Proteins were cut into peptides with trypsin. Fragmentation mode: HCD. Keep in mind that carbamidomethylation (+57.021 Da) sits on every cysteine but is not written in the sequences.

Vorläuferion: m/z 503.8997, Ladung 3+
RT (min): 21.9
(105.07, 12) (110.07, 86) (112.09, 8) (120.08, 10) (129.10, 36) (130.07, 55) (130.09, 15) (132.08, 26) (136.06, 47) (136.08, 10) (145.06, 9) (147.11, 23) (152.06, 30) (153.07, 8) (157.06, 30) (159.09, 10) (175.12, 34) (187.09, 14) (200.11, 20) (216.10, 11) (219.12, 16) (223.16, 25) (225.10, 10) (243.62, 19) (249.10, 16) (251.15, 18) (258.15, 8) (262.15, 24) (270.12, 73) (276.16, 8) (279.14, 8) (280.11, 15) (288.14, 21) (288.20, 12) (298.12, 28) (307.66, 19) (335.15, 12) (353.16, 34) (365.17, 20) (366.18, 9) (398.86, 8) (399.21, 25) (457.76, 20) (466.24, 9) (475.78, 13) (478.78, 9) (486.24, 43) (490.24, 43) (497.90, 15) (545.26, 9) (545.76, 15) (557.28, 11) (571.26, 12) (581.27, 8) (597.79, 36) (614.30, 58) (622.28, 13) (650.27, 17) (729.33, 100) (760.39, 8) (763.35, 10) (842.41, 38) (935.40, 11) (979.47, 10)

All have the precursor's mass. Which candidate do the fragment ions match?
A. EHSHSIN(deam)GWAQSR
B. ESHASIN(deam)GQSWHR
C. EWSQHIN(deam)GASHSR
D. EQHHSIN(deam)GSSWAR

Option C: EWSQHIN(deam)GASHSR.

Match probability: 99%
Peak labels: y(7) 729.33 | imm. H 110.07 | y(6) 614.30 | y(4) 486.24 | y(9)++ 490.24 | y(8) 842.41 | y(11)++ 597.79 | y(1) 175.12 | int. SQH 353.16 | b(2)-H2O 298.12 | int. HI-CO 223.16 | y(3) 399.21 | y(2) 262.15 | a(2) 288.14 | y(7)++ 365.17 | y(3)++ 200.11 | y(4)++ 243.62 | y(6)++ 307.66 | int. HI 251.15 | b(5)-H2O 650.27 | precursor-H2O+++ 497.90 | y(10)-NH3++ 545.76 | int. SQH-H2O 335.15 | int. SQ 216.10 | b(8)-H2O 935.40 | y(5) 557.28 | y(9) 979.47 | b(6)-H2O 763.35 | imm. W 159.09 | int. SH 225.10 | y(10)-H2O++ 545.26 | int. SQHI 466.24 | int. HIN(deam) 366.18 | imm. R-NH3 112.09 | y(5)++ 279.14 | y(11)+++ 398.86